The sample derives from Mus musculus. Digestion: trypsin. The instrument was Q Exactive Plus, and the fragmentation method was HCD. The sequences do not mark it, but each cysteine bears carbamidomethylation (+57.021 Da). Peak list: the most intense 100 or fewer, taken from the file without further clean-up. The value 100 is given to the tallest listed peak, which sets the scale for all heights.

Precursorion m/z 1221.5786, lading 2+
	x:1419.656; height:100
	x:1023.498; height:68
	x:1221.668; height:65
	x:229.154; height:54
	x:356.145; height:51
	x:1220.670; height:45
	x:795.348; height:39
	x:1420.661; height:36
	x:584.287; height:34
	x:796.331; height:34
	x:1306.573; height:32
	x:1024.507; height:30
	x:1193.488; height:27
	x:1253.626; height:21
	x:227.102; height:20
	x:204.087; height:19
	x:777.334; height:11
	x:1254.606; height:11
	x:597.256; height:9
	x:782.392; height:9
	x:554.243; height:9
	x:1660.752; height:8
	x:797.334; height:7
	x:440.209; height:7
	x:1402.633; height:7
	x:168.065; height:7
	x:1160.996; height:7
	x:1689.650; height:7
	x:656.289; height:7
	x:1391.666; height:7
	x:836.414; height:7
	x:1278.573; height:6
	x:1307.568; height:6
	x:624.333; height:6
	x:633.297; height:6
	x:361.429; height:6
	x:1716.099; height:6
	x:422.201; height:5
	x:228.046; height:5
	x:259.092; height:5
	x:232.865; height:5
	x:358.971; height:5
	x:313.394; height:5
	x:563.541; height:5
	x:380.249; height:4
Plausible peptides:
- MLSHDPDPNGELLPGSPTPEEPI 0.90
PTMs: none; Molecular formula: C106H164N26O38S; Precursor mass error: +0.2 ppm; Intensity explained: 64%; Bonds covered: 7 of 22; Precursor neutral mass: 2441.143 Da; Order not shown by the fragments: M1-D7, P8-E11, P14-S16, P17-T18, P19-E21, P22-I23
Peak labels: 227.102 (PE internal); 229.154 (y2); 259.092 (EE internal); 356.145 (PEE internal); 554.243 (PTPEE internal); 584.287 (y5); 624.333 (PNGELL internal); 782.392 (y7); 796.331 (b7); 797.334 (b7+i); 1023.498 (y10); 1024.507 (y10+i); 1193.488 (b11); 1278.573 (a12); 1306.573 (b12); 1307.568 (b12+i); 1391.666 (a13); 1402.633 (b13-17); 1419.656 (b13); 1420.661 (b13+i); 1660.752 (b16)